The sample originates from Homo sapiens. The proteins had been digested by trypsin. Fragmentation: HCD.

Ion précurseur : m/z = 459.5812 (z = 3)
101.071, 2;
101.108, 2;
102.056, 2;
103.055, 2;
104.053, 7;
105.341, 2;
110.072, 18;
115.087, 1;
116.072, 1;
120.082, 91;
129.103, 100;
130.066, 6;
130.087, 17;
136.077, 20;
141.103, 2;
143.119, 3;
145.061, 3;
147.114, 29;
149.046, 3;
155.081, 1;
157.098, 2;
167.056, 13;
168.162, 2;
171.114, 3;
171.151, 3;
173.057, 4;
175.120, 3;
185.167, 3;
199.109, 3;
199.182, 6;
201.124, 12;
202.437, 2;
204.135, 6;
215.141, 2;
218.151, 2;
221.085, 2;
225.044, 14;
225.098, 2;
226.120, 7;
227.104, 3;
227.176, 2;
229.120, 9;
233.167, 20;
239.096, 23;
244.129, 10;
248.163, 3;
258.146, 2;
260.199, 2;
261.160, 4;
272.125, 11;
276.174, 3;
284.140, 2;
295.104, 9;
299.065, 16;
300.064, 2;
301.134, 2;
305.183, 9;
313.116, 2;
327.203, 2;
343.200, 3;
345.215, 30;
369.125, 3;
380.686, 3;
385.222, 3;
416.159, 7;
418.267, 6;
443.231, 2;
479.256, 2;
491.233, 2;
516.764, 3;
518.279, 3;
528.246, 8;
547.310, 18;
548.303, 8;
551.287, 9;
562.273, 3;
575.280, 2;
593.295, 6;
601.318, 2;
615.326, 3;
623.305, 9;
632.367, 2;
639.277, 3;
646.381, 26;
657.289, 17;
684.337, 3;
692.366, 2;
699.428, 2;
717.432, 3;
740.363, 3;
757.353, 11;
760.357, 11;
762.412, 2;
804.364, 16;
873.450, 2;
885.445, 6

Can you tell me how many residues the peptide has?
Residue count: 11.

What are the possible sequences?
1. FKDIIHYDPTK, secure

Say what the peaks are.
{"147.11": "y1", "248.16": "y2", "345.22": "y3", "623.31": "y5", "760.36": "y6", "380.69": "y6(2+)", "873.45": "y7", "551.29": "y9(2+)", "615.33": "y10(2+)", "276.17": "b2", "516.76": "b8(2+)", "129.10": "y1-H2O", "130.09": "y1-NH3", "116.07": "y2-NH3(2+)", "327.20": "y3-H2O", "244.13": "b4-NH3(2+)", "416.16": "internal HYD", "101.11": "imm(K)", "110.07": "imm(H)", "120.08": "imm(F)", "136.08": "imm(Y)"}
Another precursor seems to contribute: DGVVEITGK/2 at m/z 459.25, with b2 173.06, y2 204.14, b3 272.13, y3 305.18, y4 418.27, y5 547.31, y6 646.38